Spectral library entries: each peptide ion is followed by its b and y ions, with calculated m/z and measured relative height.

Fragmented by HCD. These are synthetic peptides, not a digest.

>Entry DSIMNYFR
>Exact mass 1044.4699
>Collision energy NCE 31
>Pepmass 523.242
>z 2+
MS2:
* 175.1190 = 213 "y1"
* 203.0663 = 104 "b2"
* 316.1503 = 77 "b3"
* 322.1874 = 78 "y2"
* 365.6707 = 19 "y5^2"
* 422.2127 = 12 "y6^2"
* 485.2507 = 117 "y3"
* 599.2936 = 515 "y4"
* 730.3341 = 1000 "y5"
* 843.4182 = 168 "y6"

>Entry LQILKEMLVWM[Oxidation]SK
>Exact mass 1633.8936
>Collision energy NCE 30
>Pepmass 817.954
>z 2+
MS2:
* 234.1448 = 227 "y2"
* 242.1499 = 1000 "b2"
* 355.2340 = 468 "b3"
* 381.1802 = 177 "y3"
* 468.3181 = 85 "b4"
* 567.2595 = 241 "y4"
* 666.3279 = 163 "y5"
* 697.3828 = 155 "y11^2"
* 779.4120 = 103 "y6"
* 856.4961 = 64 "b7"
* 910.4525 = 146 "y7"
* 969.5801 = 90 "b8"
* 1039.4951 = 276 "y8"
* 1068.6486 = 204 "b9"
* 1167.5901 = 255 "y9"
* 1280.6741 = 219 "y10"
* 1393.7582 = 140 "y11"

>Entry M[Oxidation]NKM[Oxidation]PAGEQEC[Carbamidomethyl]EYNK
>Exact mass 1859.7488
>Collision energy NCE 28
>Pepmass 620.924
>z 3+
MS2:
* 147.1128 = 246 "y1"
* 261.1557 = 420 "y2"
* 262.0856 = 189 "b2"
* 269.1116 = 146 "b4^2"
* 317.6380 = 389 "b5^2"
* 353.1566 = 477 "b6^2"
* 357.1498 = 118 "y5^2"
* 381.6673 = 193 "b7^2"
* 390.1806 = 359 "b3"
* 421.6711 = 42 "y6^2"
* 424.2191 = 399 "y3"
* 446.1886 = 399 "b8^2"
* 485.7004 = 220 "y7^2"
* 510.2179 = 296 "b9^2"
* 537.2159 = 770 "b4"
* 550.2217 = 19 "y8^2"
* 553.2617 = 312 "y4"
* 574.7392 = 244 "b10^2"
* 578.7324 = 69 "y9^2"
* 614.2510 = 91 "y10^2"
* 634.2687 = 18 "b5"
* 654.7545 = 126 "b11^2"
* 662.7773 = 393 "y11^2"
* 705.3058 = 307 "b6"
* 713.2923 = 959 "y5"
* 719.2758 = 109 "b12^2"
* 736.2950 = 95 "y12^2"
* 762.3273 = 183 "b7"
* 800.3425 = 137 "y13^2"
* 842.3349 = 992 "y6"
* 857.3640 = 87 "y14^2"
* 891.3699 = 268 "b8"
* 970.3935 = 648 "y7"
* 1019.4285 = 54 "b9"
* 1099.4360 = 146 "y8"
* 1148.4711 = 47 "b10"
* 1156.4575 = 1000 "y9"
* 1227.4946 = 62 "y10"
* 1324.5474 = 54 "y11"

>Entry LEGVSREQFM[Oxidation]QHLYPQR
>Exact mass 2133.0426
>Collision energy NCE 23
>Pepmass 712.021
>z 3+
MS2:
* 175.1190 = 285 "y1"
* 243.1339 = 356 "b2"
* 300.1554 = 61 "b3"
* 400.2303 = 558 "y3"
* 407.2219 = 215 "y6^2"
* 563.2936 = 761 "y4"
* 597.2846 = 79 "b10^2"
* 661.3139 = 88 "b11^2"
* 676.3777 = 578 "y5"
* 682.3324 = 62 "y10^2"
* 729.8433 = 867 "b12^2"
* 786.3854 = 900 "b13^2"
* 813.4366 = 200 "y6"
* 867.9171 = 751 "b14^2"
* 868.4203 = 1000 "y13^2"
* 946.4652 = 755 "y15^2"
* 980.4727 = 233 "b16^2"
* 1010.9865 = 178 "y16^2"

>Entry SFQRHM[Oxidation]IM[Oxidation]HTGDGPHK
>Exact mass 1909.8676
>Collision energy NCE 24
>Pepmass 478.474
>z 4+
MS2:
* 147.1128 = 328 "y1"
* 219.6266 = 145 "y4^2"
* 235.1077 = 119 "b2"
* 328.6668 = 71 "b5^2"
* 356.1747 = 450 "y7^2"
* 400.8516 = 150 "b9^3"
* 419.1901 = 135 "y11^3"
* 434.5341 = 295 "b10^3"
* 438.2459 = 108 "y4"
* 453.5413 = 76 "b11^3"
* 458.7265 = 167 "b7^2"
* 491.8836 = 246 "b12^3"
* 510.8907 = 74 "b13^3"
* 516.9102 = 156 "y13^3"
* 532.2442 = 102 "b8^2"
* 553.2729 = 94 "y5"
* 554.7639 = 111 "y10^2"
* 559.5963 = 1000 "y14^3"
* 588.9280 = 347 "b15^3"
* 600.7737 = 448 "b9^2"
* 608.6191 = 72 "y15^3"
* 610.2944 = 306 "y6"
* 628.2816 = 116 "y11^2"
* 656.3263 = 60 "b5"
* 737.3217 = 84 "b12^2"
* 765.8325 = 151 "b13^2"

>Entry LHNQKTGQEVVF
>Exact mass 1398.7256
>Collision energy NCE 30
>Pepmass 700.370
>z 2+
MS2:
* 166.0863 = 85 "y1"
* 251.1503 = 622 "b2"
* 265.1547 = 187 "y2"
* 365.1932 = 104 "b3"
* 454.2408 = 58 "b8^2"
* 493.2518 = 109 "b4"
* 518.7621 = 403 "b9^2"
* 568.2964 = 1000 "b10^2"
* 617.8306 = 355 "b11^2"
* 621.3467 = 60 "b5"
* 643.8280 = 131 "y11^2"
* 678.3457 = 20 "y6"
* 722.3944 = 32 "b6"
* 907.4744 = 91 "b8"
* 907.4883 = 91 "y8"
* 1035.5470 = 20 "y9"
* 1036.5171 = 100 "b9"
* 1135.5854 = 137 "b10"
* 1149.5898 = 160 "y10"

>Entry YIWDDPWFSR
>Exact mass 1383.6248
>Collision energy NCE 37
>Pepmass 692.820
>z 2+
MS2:
* 175.1190 = 56 "y1"
* 262.1510 = 44 "y2"
* 277.1547 = 40 "b2"
* 346.6794 = 18 "y5^2"
* 409.2194 = 49 "y3"
* 578.2609 = 13 "b4"
* 595.2987 = 34 "y4"
* 692.3515 = 1000 "y5"
* 790.3406 = 8 "b6"
* 807.3784 = 92 "y6"
* 922.4053 = 78 "y7"
* 1108.4846 = 187 "y8"
* 1221.5687 = 4 "y9"

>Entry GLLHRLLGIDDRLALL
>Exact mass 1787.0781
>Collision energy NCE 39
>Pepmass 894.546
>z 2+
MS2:
* 132.1019 = 139 "y1"
* 171.1128 = 204 "b2"
* 245.1860 = 193 "y2"
* 421.2558 = 171 "b4"
* 493.2875 = 243 "y9^2"
* 577.3569 = 265 "b5"
* 585.4083 = 711 "y5"
* 680.3964 = 154 "b12^2"
* 690.4410 = 97 "b6"
* 700.4352 = 1000 "y6"
* 736.9384 = 98 "b13^2"
* 803.5250 = 216 "b7"
* 860.5465 = 127 "b8"
* 973.6306 = 139 "b9"
* 985.5677 = 336 "y9"
* 1088.6575 = 600 "b10"
* 1098.6517 = 305 "y10"
* 1203.6844 = 431 "b11"
* 1211.7358 = 281 "y11"

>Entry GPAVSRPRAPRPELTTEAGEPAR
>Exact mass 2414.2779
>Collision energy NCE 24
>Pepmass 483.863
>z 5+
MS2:
* 172.1080 = 220 "y3^2"
* 175.1190 = 72 "y1"
* 246.1561 = 64 "y2"
* 265.1401 = 16 "y5^2"
* 343.2088 = 903 "y3"
* 466.2276 = 34 "y9^2"
* 472.2514 = 81 "y4"
* 529.2729 = 245 "y5"
* 562.9848 = 273 "b16^3"
* 587.2910 = 17 "y11^2"
* 600.3100 = 84 "y6"
* 605.9990 = 1000 "b17^3"
* 629.6780 = 460 "b18^3"
* 648.6852 = 896 "b19^3"
* 691.6994 = 275 "b20^3"

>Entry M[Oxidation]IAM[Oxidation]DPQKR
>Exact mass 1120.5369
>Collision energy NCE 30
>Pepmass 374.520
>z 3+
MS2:
* 175.1190 = 266 "y1"
* 264.6663 = 1000 "y4^2"
* 303.2139 = 123 "y2"
* 322.1797 = 23 "y5^2"
* 395.6974 = 105 "y6^2"
* 431.2160 = 220 "y7^2"
* 431.2725 = 236 "y3"
* 528.3253 = 366 "y4"
* 643.3522 = 119 "y5"

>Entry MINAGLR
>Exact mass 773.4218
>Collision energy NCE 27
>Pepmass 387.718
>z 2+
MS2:
* 175.1190 = 48 "y1"
* 245.1318 = 76 "b2"
* 265.6559 = 3 "y5^2"
* 288.2030 = 7 "y2"
* 322.1979 = 8 "y6^2"
* 345.2245 = 64 "y3"
* 359.1747 = 24 "b3"
* 416.2616 = 119 "y4"
* 430.2119 = 2 "b4"
* 530.3045 = 1000 "y5"
* 643.3886 = 222 "y6"

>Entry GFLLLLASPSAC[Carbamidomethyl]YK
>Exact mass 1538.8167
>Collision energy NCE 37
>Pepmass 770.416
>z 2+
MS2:
* 147.1128 = 48 "y1"
* 205.0972 = 469 "b2"
* 310.1761 = 136 "y2"
* 318.1812 = 1000 "b3"
* 431.2653 = 273 "b4"
* 470.2068 = 397 "y3"
* 541.2439 = 180 "y4"
* 544.3494 = 74 "b5"
* 628.2759 = 88 "y5"
* 657.4334 = 9 "b6"
* 725.3287 = 690 "y6"
* 812.3607 = 410 "y7"
* 883.3978 = 347 "y8"
* 996.4819 = 294 "y9"
* 1109.5659 = 145 "y10"
* 1222.6500 = 34 "y11"